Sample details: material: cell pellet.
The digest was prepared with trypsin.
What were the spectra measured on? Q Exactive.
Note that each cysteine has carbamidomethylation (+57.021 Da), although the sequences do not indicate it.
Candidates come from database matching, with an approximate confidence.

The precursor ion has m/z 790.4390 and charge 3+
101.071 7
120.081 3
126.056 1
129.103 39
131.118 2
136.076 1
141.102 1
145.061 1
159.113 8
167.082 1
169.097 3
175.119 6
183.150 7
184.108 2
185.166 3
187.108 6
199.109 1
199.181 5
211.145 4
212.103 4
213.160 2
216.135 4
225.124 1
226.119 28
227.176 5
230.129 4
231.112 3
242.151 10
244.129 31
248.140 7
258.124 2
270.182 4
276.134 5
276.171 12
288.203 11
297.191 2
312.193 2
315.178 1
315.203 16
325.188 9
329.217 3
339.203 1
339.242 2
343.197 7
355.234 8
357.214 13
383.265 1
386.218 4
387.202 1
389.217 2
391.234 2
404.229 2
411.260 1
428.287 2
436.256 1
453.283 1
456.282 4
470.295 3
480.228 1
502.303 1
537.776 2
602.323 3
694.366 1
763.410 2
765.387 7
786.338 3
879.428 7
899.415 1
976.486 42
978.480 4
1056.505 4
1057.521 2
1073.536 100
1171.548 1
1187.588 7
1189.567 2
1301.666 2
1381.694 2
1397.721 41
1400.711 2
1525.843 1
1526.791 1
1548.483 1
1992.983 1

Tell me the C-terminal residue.
That is arginine (R).

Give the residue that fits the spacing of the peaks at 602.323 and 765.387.
They sit 163.064 apart, and that matches tyrosine (Y) (residue mass 163.063).

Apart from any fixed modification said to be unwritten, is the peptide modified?
No modifications to list.

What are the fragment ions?
Imm-Q at 101.071, Imm-F at 120.081, Imm-Y at 136.076, internal SG at 145.061, a_2 at 159.113, b_2-H2O at 169.097, y_1 at 175.119, internal PI-CO at 183.150, internal NP-CO at 184.108, internal VL-CO at 185.166, b_2 at 187.108, internal LI-CO at 199.181, internal PI at 211.145, internal NP at 212.103, internal VL at 213.160, a_3 at 216.135, b_3-H2O at 226.119, internal LI at 227.176, internal IQ at 242.151, b_3 at 244.129, internal QF-CO at 248.140, internal GVL at 270.182, internal QF at 276.134, internal FK at 276.171, y_2 at 288.203, a_4 at 315.203, b_4-H2O at 325.188, internal KPI at 339.242, b_4 at 343.197, internal LIQ at 355.234, internal SGVL at 357.214, internal GVLI at 383.265, internal IQF at 389.217, internal QFK at 404.229, a_5 at 428.287, internal KPIN at 453.283, b_5 at 456.282, y_8-NH3^2 at 480.228, internal LIQF at 502.303, y_5 at 602.323, y_13^2 at 763.410, y_6 at 765.387, y_7 at 879.428, y_8 at 976.486, y_9-NH3 at 1056.505, y_9 at 1073.536, y_10 at 1187.588, y_12 at 1397.721

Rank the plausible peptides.
1. VSGVLIQFKPINPPNYNAELR - 0.99

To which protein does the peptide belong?
Probable sugar-binding periplasmic protein (HMPREF9195_01802, A0AA87TFX1, Treponema medium), residues 64 to 84.

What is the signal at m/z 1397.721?
m/z 1397.721 is y_12: the last 12 residues (PINPPNYNAELR), charge 1+.

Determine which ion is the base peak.
You are looking at y_9 at m/z 1073.536, which corresponds to the last 9 residues (PPNYNAELR), charge 1+.

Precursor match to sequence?
Since the calculated m/z is 790.4374, the error works out to +2.0 ppm.